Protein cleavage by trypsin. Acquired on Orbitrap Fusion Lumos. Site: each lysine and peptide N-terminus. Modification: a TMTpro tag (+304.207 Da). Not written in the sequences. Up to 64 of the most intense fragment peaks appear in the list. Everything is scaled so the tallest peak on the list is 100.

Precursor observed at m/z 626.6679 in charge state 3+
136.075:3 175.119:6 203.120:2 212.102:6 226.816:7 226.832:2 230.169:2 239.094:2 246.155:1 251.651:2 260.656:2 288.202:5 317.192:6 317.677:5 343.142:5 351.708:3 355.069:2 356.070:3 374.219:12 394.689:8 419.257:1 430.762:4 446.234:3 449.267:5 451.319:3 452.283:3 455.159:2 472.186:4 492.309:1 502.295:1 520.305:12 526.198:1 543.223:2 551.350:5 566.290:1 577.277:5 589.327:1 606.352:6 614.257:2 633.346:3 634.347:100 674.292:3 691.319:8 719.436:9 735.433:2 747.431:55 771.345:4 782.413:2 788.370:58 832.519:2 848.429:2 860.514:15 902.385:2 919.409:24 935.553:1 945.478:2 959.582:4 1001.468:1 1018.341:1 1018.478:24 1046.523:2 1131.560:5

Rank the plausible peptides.
GSANILVMPNMEAAR
Reliability: confident
Close rivals: none found

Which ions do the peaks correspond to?
175.119 -> y1, 212.102 -> internal PN, 246.155 -> y2, 317.192 -> y3, 343.142 -> internal MPN, 394.689 -> y7²⁺, 446.234 -> y4, 449.267 -> b2, 472.186 -> internal PNME, 492.309 -> a3, 502.295 -> b3-H2O, 520.305 -> b3, 543.223 -> internal PNMEA, 566.290 -> y10²⁺, 577.277 -> y5, 606.352 -> a4, 614.257 -> internal PNMEAA, 634.347 -> b4, 674.292 -> y6-NH3, 691.319 -> y6, 719.436 -> a5, 747.431 -> b5, 771.345 -> y7-NH3, 788.370 -> y7, 832.519 -> a6, 860.514 -> b6, 902.385 -> y8-NH3, 919.409 -> y8, 959.582 -> b7, 1018.478 -> y9, 1131.560 -> y10

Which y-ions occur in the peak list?
y1, y2, y3, y4, y5, y6, y7, y8, y9 and y10.